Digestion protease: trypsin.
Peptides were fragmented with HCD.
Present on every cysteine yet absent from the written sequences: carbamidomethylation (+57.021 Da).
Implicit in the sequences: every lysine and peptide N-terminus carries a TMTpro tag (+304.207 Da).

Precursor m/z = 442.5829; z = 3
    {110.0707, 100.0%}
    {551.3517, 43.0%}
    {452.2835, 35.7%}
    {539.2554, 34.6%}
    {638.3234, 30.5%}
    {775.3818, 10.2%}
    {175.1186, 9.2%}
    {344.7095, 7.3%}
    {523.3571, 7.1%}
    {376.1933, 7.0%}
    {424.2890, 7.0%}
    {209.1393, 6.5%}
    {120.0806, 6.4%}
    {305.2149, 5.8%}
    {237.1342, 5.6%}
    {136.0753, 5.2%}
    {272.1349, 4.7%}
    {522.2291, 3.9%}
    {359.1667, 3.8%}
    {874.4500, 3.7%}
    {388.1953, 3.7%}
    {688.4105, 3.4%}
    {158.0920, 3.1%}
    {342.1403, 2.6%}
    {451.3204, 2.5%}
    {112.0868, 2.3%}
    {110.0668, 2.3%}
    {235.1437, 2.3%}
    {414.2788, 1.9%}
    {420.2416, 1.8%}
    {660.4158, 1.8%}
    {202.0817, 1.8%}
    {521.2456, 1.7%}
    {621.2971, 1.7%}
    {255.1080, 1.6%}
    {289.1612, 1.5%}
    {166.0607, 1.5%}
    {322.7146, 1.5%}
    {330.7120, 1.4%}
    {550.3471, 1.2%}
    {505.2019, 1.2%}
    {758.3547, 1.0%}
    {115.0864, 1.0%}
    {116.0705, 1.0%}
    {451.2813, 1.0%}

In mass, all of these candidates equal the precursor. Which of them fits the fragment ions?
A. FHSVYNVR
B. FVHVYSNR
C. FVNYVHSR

FVHVYSNR, listed as B.

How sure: secure, 99%
Labelled peaks: 110.0707 (imm(H)), 112.0868 (imm(R-NH3)), 120.0806 (imm(F)), 136.0753 (imm(Y)), 158.0920 (y(1)-NH3), 175.1186 (y(1)), 202.0817 (int SN), 209.1393 (int VH-CO), 237.1342 (int VH), 272.1349 (y(2)-NH3), 289.1612 (y(2)), 305.2149 (whole tag), 344.7095 (b(3)^2), 359.1667 (y(3)-NH3), 376.1933 (y(3)), 388.1953 (y(6)^2), 424.2890 (a(1)), 452.2835 (b(1)), 521.2456 (y(4)-H2O), 522.2291 (y(4)-NH3), 523.3571 (a(2)), 539.2554 (y(4)), 551.3517 (b(2)), 621.2971 (y(5)-NH3), 638.3234 (y(5)), 660.4158 (a(3)), 688.4105 (b(3)), 758.3547 (y(6)-NH3), 775.3818 (y(6)), 874.4500 (y(7))